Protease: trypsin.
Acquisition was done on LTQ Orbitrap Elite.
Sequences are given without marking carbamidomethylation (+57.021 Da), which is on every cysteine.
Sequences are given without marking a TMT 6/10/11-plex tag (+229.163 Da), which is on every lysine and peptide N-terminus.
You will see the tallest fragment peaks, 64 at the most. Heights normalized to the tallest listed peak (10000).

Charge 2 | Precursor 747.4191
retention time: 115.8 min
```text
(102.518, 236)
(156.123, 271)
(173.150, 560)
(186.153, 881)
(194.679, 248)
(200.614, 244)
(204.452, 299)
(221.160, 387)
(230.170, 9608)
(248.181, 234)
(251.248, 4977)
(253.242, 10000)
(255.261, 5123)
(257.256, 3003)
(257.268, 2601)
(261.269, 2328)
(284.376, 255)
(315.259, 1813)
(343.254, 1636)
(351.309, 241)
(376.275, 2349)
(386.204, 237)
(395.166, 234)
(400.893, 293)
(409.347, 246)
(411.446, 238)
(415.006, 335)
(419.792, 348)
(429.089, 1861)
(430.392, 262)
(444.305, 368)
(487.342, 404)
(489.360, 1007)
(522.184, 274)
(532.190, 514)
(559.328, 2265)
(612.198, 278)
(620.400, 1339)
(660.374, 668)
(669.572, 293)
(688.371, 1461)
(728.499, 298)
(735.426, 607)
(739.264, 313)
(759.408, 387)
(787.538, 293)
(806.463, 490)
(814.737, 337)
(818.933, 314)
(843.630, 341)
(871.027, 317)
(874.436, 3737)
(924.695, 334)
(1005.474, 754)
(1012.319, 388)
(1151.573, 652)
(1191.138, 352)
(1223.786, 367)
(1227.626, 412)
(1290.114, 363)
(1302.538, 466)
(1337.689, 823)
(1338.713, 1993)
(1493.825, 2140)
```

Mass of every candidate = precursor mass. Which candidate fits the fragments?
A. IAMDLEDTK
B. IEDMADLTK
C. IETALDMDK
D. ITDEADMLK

Option D. The counts of b and y ions that match are 3 for A, 3 for B, 3 for C and 13 for D.

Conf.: 99%
Annotated peaks: cleaved tag at 230.170 | a(1) at 315.259 | b(1) at 343.254 | y(1) at 376.275 | b(2) at 444.305 | y(2) at 489.360 | b(3) at 559.328 | y(3) at 620.400 | a(4) at 660.374 | b(4) at 688.371 | y(4) at 735.426 | b(5) at 759.408 | y(5) at 806.463 | b(6) at 874.436 | b(7) at 1005.474 | y(8) at 1151.573 | prec at 1493.825